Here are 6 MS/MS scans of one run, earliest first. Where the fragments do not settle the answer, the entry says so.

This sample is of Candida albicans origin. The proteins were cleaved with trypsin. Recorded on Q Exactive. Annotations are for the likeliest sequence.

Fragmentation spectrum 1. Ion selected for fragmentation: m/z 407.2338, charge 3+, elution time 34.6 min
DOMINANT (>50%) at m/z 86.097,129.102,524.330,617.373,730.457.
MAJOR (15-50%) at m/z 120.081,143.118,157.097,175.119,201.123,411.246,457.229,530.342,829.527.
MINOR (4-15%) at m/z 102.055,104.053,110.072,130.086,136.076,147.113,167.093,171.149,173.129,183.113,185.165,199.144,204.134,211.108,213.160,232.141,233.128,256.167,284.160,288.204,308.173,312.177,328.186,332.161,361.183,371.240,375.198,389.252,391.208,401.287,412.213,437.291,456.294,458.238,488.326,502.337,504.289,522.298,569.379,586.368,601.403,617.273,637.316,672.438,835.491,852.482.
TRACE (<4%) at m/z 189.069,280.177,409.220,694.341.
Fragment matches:
86.10 → imm. L/I
104.05 → imm. M
129.10 → y1-H2O
130.09 → y1-NH3
136.08 → imm. Y
147.11 → y1
189.07 → b2
204.13 → y2
371.24 → y3-H2O
389.25 → y3
488.33 → y4
601.40 → y5
672.44 → y6
Top candidate: MGVPYAIVK(cam)GK
Conf.: 75%
Close rivals: something else, probability 25%
Observed mass: 1218.680 Da

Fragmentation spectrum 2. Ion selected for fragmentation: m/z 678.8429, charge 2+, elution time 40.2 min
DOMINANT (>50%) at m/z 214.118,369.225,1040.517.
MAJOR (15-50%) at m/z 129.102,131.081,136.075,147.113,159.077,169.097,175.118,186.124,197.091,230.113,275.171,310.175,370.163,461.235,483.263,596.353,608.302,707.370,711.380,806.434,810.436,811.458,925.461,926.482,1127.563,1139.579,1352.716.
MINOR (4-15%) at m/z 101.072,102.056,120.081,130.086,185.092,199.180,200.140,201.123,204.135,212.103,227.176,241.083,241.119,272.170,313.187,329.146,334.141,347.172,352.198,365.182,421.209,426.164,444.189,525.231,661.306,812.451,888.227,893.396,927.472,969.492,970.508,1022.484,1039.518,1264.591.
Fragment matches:
120.08 → imm. F
129.10 → y1-H2O
130.09 → y1-NH3
131.08 → a2
136.08 → imm. Y
147.11 → y1
159.08 → b2
200.14 → y2-H2O
201.12 → y2-NH3
212.10 → b3-H2O
230.11 → b3
421.21 → int. GTYV
461.24 → y4
608.30 → y5
707.37 → y6
806.43 → y7
969.49 → y8
1127.56 → y10
Top candidate: SAAGTYVVFGE(cam)AK
Conf.: 70%
Close rivals: something else, probability 30%
Observed mass: 1355.671 Da

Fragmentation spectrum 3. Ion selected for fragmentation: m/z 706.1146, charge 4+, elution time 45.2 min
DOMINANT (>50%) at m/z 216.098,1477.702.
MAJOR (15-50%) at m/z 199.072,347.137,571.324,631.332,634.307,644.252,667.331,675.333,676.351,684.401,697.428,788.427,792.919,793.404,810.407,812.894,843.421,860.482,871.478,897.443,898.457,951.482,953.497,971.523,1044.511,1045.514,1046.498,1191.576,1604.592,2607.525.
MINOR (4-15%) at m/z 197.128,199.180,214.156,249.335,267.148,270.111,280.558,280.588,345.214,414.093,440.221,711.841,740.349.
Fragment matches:
571.32 → b5
631.33 → y4
684.40 → b6
812.89 → y13 2+
843.42 → y6
898.46 → y23 3+
953.50 → b9-H2O
971.52 → b9
1477.70 → y12
Top candidate: KQNTVIADTLIFPNHQASPDH(cam)VYR
Conf.: 35%
Close rivals: something else, probability 65%
Observed mass: 2820.429 Da

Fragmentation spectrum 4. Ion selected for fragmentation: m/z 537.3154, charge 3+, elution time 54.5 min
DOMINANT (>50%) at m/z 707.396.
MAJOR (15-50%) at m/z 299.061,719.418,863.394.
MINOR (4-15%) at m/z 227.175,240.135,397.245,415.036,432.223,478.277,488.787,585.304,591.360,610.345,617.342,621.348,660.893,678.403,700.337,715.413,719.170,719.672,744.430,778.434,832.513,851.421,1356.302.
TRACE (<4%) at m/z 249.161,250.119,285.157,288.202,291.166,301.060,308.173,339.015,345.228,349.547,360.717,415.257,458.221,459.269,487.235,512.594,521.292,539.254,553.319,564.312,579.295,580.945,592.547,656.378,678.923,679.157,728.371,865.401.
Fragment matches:
227.18 → int. LL
308.17 → b2
345.23 → y3
478.28 → b4
553.32 → y5
591.36 → b5
610.35 → y6
707.40 → y7
719.42 → b6
778.43 → y8
832.51 → b7
Top candidate: H(cam)LGLLQLAPGAHLGR
Conf.: 45%
Close rivals: (cam)-HLGLLQLAPGAHLGR, probability 30%; something else, probability 25%
The peaks do not settle the modification site.
Observed mass: 1608.924 Da

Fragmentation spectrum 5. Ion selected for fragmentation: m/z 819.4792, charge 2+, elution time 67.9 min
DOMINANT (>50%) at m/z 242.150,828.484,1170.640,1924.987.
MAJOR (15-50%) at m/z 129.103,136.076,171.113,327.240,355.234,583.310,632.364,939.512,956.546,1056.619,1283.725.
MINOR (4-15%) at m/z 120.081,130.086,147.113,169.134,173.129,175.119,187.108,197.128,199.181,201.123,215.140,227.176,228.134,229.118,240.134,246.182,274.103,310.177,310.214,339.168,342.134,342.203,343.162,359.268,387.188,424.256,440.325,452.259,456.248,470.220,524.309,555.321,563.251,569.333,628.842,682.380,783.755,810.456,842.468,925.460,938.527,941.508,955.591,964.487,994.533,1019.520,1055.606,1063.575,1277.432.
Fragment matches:
129.10 → y1-H2O
130.09 → y1-NH3
147.11 → y1
169.13 → int. PV-CO
171.11 → b2
187.11 → int. VS
197.13 → int. PV
199.18 → int. LL-CO
201.12 → int. LD-CO
227.18 → int. LL
228.13 → int. VQ
229.12 → int. LD
242.15 → b3
246.18 → y2
274.10 → int. SE(cam)
327.24 → a4
342.20 → int. LLD
343.16 → int. DVQ
355.23 → b4
359.27 → y3
387.19 → int. SE(cam)I
424.26 → int. VQPV
456.25 → int. LDVQ
583.31 → int. PVSE(cam)I
632.36 → y5
682.38 → int. PVSE(cam)IV
828.48 → y7
938.53 → y8-H2O
939.51 → y8-NH3
956.55 → y8
1055.61 → y9
1170.64 → y10
1283.73 → y11
Top candidate: LGALLDVQPVSE(cam)IVK
Conf.: 75%
Close rivals: something else, probability 25%
Observed mass: 1636.944 Da

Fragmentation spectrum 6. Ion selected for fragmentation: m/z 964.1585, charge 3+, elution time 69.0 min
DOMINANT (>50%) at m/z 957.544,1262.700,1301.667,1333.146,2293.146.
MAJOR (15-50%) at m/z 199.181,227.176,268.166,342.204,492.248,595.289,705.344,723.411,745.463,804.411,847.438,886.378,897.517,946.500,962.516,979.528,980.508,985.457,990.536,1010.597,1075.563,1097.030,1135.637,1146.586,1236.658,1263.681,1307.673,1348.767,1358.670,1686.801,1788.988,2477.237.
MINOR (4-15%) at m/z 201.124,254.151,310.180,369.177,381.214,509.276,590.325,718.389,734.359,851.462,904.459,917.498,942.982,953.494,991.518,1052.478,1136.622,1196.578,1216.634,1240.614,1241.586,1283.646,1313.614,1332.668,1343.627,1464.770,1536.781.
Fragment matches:
199.18 → a2
227.18 → b2
310.18 → y2
342.20 → b3
381.21 → y3
492.25 → y4-NH3
509.28 → y4
595.29 → b11-NH3 2+
723.41 → y6
851.46 → y7
979.53 → y8
1097.03 → y19 2+
1146.59 → y20 2+
1236.66 → y11
1307.67 → y12
1332.67 → y24 2+
Top candidate: LLDASVVGQEH(cam)YDVATGVQQTLQAYK
Conf.: 15%
Close rivals: LLDASVVGQEHYD(cam)VATGVQQTLQAYK, probability 10%; LLDASVVGQE(cam)HYDVATGVQQTLQAYK, probability 10%; something else, probability 65%
The peaks do not settle the modification site.
Observed mass: 2889.454 Da